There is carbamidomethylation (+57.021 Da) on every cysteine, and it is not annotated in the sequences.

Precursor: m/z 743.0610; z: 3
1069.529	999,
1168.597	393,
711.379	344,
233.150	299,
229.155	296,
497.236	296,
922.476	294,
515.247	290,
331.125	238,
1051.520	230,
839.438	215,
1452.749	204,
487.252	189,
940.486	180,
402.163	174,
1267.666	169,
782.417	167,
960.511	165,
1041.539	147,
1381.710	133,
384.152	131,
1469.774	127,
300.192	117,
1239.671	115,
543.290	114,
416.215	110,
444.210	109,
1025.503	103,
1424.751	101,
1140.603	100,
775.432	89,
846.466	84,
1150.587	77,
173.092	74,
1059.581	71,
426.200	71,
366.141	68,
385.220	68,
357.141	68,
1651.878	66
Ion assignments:
* 233.150 = y2 +TL
* 775.432 = y9
* 846.466 = y10 +A
* 960.511 = y11 +N
* 1059.581 = y12 +V
* 711.379 = b6
* 782.417 = b7 +A
* 839.438 = b8 +G
* 940.486 = b9 +T
* 1069.529 = b10 +E
* 1168.597 = b11 +V
* 1267.666 = b12 +V
* 1381.710 = b13 +N
* 1452.749 = b14 +A
* 1651.878 = b16 +KA
* 922.476 = b9-18
* 1051.520 = b10-18
* 1150.587 = b11-18
* 1041.539 = a10
* 1140.603 = a11
* 1239.671 = a12
* 1424.751 = a14
* 173.092 = internal AT
* 385.220 = internal NAKA
Likeliest peptide: TPRIQDAGTEVVNAKAGAGSATL
Match probability: 99%
PTMs: none; Molecular formula: C93H159N29O34; Precursor mass error: +0.3 ppm; Share of listed intensity explained: 66%; Source protein: Malate dehydrogenase, mitochondrial (mdh-2, O02640); Location: 231-253; Organism: Caenorhabditis elegans

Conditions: Biological source: Caenorhabditis elegans. Sample conditions: strain: syp-4::ha(ie29); gfp::cosa-1(meIs8); genotype: HA-tagged SYP-4, GFP-tagged COSA-1; material: meiotic nuclei from germline; time: young adult (48 hours after L1); medium: peptone-enriched nematode growth medium with E. coli OP50; treatment: bait: anti-HA antibody (SYP-4::HA); extract: anti-HA immunoprecipitation, in-gel digestion. Proteins were proteolysed with chymotrypsin.